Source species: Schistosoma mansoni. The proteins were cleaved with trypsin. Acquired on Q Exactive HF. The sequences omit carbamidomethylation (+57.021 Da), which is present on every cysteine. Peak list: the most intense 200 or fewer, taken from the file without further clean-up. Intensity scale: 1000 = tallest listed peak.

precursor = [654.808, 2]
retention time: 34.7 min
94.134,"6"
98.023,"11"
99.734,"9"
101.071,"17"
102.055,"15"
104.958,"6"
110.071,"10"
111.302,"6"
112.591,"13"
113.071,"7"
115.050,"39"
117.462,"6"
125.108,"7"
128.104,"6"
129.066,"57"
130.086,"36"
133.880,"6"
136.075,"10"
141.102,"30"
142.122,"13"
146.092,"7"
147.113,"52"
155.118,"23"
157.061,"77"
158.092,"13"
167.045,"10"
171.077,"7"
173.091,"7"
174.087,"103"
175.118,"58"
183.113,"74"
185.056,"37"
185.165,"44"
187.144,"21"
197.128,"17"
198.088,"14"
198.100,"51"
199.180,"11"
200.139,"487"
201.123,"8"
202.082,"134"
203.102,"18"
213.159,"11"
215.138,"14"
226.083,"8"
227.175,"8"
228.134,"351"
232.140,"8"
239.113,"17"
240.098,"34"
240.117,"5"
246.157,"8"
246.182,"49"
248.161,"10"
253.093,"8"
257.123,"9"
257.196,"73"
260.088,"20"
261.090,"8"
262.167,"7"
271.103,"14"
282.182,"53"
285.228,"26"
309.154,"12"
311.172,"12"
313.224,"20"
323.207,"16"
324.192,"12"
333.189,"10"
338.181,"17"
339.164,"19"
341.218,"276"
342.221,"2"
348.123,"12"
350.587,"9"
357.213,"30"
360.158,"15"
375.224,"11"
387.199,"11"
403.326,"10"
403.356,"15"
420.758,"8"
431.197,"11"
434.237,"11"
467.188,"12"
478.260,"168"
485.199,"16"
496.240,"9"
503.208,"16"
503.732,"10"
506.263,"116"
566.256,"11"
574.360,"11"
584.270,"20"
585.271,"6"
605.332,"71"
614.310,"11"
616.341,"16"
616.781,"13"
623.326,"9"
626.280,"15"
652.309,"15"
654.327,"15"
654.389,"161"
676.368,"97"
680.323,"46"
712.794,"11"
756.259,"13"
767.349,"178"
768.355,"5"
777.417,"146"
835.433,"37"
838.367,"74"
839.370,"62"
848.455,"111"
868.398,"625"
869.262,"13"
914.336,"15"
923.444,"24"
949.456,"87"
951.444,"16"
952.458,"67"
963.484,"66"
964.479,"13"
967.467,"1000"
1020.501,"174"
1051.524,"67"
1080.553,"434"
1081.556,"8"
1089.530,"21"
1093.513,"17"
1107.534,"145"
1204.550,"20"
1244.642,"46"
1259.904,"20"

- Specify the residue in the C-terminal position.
  Lysine, symbol K.

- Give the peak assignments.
  147.11 (y1 +K), 246.18 (y2 +V), 375.22 (y3 +E), 506.26 (y4 +M), 605.33 (y5 +V), 676.37 (y6 +A), 777.42 (y7 +T), 848.46 (y8 +A), 963.48 (y9 +D), 1020.50 (y10 +G), 1107.53 (y11 +S), 202.08 (b2 +NS), 130.09 (y1-NH3), 357.21 (y3-H2O), 1089.53 (y11-H2O), 185.06 (b2-NH3), 271.10 (b3-H2O), 174.09 (a2), 260.09 (int(SGD)), 360.16 (int(VME)), 431.20 (int(AVME)), 102.06 (E immonium), 261.09 (int(SGD) M+1), 964.48 (y9 M+1)

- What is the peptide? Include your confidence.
  #1 NSSGDATAVMEVK (confidence 99%)
Another precursor seems to contribute: NLIVTSSDTTTR (2+), giving 175.12 (y1), 228.13 (b2), 341.22 (b3), 478.26 (y4), 680.32 (y6), 767.35 (y7), 868.40 (y8), 967.47 (y9), 1080.55 (y10)